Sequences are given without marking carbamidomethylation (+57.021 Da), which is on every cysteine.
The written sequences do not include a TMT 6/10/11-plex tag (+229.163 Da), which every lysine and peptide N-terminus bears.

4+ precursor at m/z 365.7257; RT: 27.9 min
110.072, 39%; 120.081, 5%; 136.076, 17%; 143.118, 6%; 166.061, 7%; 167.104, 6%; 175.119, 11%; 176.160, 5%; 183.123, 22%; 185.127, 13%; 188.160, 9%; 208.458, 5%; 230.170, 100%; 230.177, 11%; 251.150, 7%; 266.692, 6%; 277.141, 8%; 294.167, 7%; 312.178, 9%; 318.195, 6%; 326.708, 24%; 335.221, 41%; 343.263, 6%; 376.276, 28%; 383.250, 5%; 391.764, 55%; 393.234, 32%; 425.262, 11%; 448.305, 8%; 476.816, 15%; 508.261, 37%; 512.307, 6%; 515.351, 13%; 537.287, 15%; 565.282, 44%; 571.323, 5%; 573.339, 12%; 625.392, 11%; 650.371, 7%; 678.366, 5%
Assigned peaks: y_1 (376.276), y_2^2+ (266.692), y_3^2+ (335.221), y_4^2+ (391.764), y_5^2+ (448.305), y_6^2+ (476.816), b_1 (393.234), b_2 (508.261), b_3 (565.282), b_4 (678.366), y_2-NH3 (515.351), y_3-NH3^2+ (326.708), y_4-NH3^2+ (383.250), a_3 (537.287), a_4 (650.371), int(IH) (251.150), int(HR) (294.167), immonium H (110.072), immonium Y (136.076), cleaved tag (230.170)
Assignment: YN(+0.98)GLIHRK - 0.99
Mods: deamidation on N2
Molecular formula: C61[13C]8H112N16[15N]2O16
Calculated monoisotopic mass: 1458.8713 Da
Share of listed intensity explained: 74%
From protein: Large ribosomal subunit protein eL28 (RPL28, P46779)
Location: 40-47
Species: Homo sapiens

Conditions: Sample origin: Homo sapiens. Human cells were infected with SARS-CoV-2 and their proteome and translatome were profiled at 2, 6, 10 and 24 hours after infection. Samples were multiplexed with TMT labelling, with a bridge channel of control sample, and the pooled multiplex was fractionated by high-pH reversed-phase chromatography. Digested with trypsin. MS2 spectra: HCD, acquired on Q Exactive HF.